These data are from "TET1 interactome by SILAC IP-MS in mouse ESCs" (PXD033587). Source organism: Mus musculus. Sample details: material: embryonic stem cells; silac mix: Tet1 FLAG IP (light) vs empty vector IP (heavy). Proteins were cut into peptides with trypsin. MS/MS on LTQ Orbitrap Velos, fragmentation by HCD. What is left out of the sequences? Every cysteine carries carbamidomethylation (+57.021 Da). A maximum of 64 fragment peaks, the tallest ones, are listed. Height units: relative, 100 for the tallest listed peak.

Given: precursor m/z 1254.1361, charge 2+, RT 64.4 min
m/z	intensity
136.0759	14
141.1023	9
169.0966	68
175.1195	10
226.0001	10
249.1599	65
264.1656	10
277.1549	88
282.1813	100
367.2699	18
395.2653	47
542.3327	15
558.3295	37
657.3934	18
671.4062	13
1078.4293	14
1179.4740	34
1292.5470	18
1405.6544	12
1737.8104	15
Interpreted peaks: 1078.4293 is y9, 1179.4740 is y10 +T, 1292.5470 is y11 +L, 1405.6544 is y12 +L, 1737.8104 is y15 +FGQ, 277.1549 is b2 +IY, 657.3934 is b6, 264.1656 is y2-18, 249.1599 is a2, 141.1023 is PA-28 internal, 169.0966 is PA internal, 282.1813 is PAL internal, 395.2653 is PALI internal, 542.3327 is PALIF internal, 136.0759 is imm Y
Putative peptide: IYVPALIFGQLLTSSNYDDDEK(+6)
Probability: 90%
Modified residues: a heavy SILAC label on K22
Elemental formula: C108[13C]6H173N25O38
Calculated monoisotopic mass: 2506.2575 Da
Share of listed intensity explained: 86%
Bonds covered: 7 of 21
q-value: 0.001
Protein match: DNA topoisomerase 2-alpha (Top2a, Q01320)
Residues: 134-155
Protein's organism: Mus musculus
Order taken from the database: I1-Y2, V3-L6, F8-Q10, S14-K22